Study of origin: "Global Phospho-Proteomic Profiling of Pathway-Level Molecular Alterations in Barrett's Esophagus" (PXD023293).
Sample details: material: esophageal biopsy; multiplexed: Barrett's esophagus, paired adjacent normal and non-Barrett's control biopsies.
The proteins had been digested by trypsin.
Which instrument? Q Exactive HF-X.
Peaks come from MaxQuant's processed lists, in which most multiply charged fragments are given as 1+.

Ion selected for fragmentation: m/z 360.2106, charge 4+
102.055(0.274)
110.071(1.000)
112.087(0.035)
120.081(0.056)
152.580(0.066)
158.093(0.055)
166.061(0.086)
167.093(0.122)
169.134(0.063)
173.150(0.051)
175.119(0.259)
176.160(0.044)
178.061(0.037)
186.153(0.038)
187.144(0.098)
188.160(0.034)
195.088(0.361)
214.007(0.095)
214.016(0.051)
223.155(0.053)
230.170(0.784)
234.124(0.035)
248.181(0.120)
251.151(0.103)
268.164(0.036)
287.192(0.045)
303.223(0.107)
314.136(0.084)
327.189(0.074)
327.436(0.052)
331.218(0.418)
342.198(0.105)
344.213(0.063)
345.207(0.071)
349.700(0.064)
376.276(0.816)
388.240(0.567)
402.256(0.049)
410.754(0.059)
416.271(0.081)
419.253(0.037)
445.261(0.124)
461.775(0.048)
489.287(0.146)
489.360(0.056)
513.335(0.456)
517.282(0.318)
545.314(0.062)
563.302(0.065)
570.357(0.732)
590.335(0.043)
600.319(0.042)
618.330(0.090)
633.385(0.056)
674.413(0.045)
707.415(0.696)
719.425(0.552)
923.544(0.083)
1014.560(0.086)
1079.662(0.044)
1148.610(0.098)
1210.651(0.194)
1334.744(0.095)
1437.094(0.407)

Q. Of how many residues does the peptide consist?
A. Its length is 9 residues.

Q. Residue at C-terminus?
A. The residue is lysine (K).

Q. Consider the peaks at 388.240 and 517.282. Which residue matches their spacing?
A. Taking the difference yields 129.042, in agreement with glutamate (E), residue mass 129.043.

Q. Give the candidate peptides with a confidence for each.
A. (tmt)-TGETIHGHK(tmt)
Reliability: 0.99

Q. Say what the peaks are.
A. imm(E) = 102.055, imm(H) = 110.071, HG-CO internal = 167.093, HG internal = 195.088, IH-CO internal = 223.155, tag ion = 230.170, IH internal = 251.151, a_1 = 303.223, b_1 = 331.218, y_1 = 376.276, b_2 = 388.240, y_5 2+ = 410.754, a_3 = 489.287, y_2 = 513.335, b_3 = 517.282, y_3 = 570.357, a_4 = 590.335, b_4-H2O = 600.319, b_4 = 618.330, y_4 = 707.415

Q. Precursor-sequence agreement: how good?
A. A theoretical m/z of 360.2108 puts the error at -0.6 ppm.

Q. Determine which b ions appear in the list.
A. b1, b2, b3 and b4.

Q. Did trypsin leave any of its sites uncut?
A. Count: 0.